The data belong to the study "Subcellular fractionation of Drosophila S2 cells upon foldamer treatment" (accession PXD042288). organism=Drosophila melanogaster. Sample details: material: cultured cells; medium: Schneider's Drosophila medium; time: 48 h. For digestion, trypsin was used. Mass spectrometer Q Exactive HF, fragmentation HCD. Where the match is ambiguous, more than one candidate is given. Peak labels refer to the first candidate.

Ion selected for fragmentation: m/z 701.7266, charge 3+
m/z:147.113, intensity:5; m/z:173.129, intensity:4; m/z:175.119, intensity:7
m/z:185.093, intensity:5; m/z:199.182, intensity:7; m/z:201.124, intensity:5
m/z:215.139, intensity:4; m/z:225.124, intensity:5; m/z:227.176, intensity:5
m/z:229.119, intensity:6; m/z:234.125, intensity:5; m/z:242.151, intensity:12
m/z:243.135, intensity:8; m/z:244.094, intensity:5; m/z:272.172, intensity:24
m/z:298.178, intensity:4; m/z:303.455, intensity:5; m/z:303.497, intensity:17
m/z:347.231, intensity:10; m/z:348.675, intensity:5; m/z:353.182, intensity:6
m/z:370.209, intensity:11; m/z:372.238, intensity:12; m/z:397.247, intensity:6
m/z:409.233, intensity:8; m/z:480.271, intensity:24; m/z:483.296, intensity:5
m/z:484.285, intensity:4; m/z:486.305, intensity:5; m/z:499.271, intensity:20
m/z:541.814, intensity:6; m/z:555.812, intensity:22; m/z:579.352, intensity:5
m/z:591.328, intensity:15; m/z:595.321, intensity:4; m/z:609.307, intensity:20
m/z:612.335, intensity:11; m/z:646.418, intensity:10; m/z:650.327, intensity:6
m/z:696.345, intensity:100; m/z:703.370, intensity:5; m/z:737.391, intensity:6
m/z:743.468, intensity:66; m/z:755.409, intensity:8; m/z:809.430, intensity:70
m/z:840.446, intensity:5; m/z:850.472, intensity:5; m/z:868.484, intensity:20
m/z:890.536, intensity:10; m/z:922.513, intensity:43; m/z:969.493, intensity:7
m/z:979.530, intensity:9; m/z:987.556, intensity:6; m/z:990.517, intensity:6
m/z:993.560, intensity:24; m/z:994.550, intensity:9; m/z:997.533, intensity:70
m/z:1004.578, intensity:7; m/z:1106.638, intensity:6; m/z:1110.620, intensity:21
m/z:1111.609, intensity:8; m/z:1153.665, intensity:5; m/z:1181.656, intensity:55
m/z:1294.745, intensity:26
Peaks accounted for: y1 +R = 175.119 | y2 +P = 272.172 | y3 +H = 409.233 | y4 +A = 480.271 | y5 +E = 609.307 | y6 +S = 696.345 | y6 2+ = 348.675 | y7 +L = 809.430 | y8 +L = 922.513 | y9 +A = 993.560 | y10 +L = 1106.638 | y18 2+ = 987.556 | b7 = 755.409 | b8 +L = 868.484 | b9 +E = 997.533 | b9 2+ = 499.271 | b10 +L = 1110.620 | b10 2+ = 555.812 | b11 +A = 1181.656 | b11 2+ = 591.328 | b12 +L = 1294.745 | b7-H2O = 737.391 | b8-H2O = 850.472 | b9-H2O = 979.530 | a11 = 1153.665 | LS-CO internal = 173.129 | LL-CO internal = 199.182 | LS internal = 201.124 | LE-CO internal = 215.139 | LE-H2O internal = 225.124 | LL internal = 227.176 | LE internal = 243.135
Proposed peptides:
* EAAIRDVLELALLSEAHPR - 0.99
Modifications: none
Formula: C92H155N27O29
Error: +4.5 ppm
Share of listed intensity explained: 69%
Backbone bonds with an ion: 13 of 18
From protein: GM01970p (Rrp46, Q95TW1)
Protein's organism: Drosophila melanogaster
Measured neutral mass: 2102.158 Da